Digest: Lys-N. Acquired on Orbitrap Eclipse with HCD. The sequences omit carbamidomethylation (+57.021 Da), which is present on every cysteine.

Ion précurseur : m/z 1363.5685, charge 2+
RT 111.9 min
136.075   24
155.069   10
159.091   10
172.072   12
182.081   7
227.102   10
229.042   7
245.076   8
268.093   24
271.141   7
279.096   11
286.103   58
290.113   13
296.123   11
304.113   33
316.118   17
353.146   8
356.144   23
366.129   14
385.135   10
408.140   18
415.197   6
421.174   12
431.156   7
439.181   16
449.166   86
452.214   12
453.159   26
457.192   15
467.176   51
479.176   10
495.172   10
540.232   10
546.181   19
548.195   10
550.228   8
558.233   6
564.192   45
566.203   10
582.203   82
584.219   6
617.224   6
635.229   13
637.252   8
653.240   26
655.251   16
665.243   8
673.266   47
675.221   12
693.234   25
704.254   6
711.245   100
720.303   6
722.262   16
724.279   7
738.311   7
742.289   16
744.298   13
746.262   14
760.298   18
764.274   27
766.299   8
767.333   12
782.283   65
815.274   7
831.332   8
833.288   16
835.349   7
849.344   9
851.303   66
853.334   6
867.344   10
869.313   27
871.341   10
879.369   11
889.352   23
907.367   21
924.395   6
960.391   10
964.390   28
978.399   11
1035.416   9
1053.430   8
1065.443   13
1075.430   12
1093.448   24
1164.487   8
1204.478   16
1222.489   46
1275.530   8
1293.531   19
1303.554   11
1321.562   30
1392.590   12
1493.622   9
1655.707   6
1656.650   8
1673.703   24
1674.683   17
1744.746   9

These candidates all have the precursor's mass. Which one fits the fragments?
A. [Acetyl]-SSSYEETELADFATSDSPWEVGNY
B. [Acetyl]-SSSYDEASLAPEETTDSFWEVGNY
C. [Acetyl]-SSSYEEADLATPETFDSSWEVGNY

Answer B: [Acetyl]-SSSYDEASLAPEETTDSFWEVGNY. Number of matched b and y ions: 7 for A, 14 for B and 8 for C.

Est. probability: 0.99
Matched peaks: {"b6": 711.245, "b4-H2O": 449.166, "b5": 582.203, "b8-H2O": 851.303, "b7": 782.283, "b3-H2O": 286.103, "b4": 467.176, "internal-PEETTD": 673.266, "b5-H2O": 564.192, "b3": 304.113, "b9-H2O": 964.390, "b8": 869.313, "b7-H2O": 764.274, "internal-SSYD": 453.159, "b6-H2O": 693.234, "immonium Y": 136.075, "y14": 1673.703, "internal-PEE": 356.144, "internal-YDE": 408.140, "a4": 439.181, "internal-PEET": 457.192, "internal-SYD": 366.129, "y4": 452.214, "internal-GN": 172.072, "y6": 767.333, "y2-NH3": 279.096, "y2": 296.123, "immonium W": 159.091, "internal-PE": 227.102, "internal-YDEA": 479.176, "internal-SYDE": 495.172, "y15": 1744.746, "b10-H2O": 1035.416, "internal-SFWE": 550.228, "internal-DE": 245.076, "b10": 1053.430, "y3": 353.146, "y14-NH3": 1656.650, "internal-VGN": 271.141, "y1": 182.081, "internal-WEV": 415.197}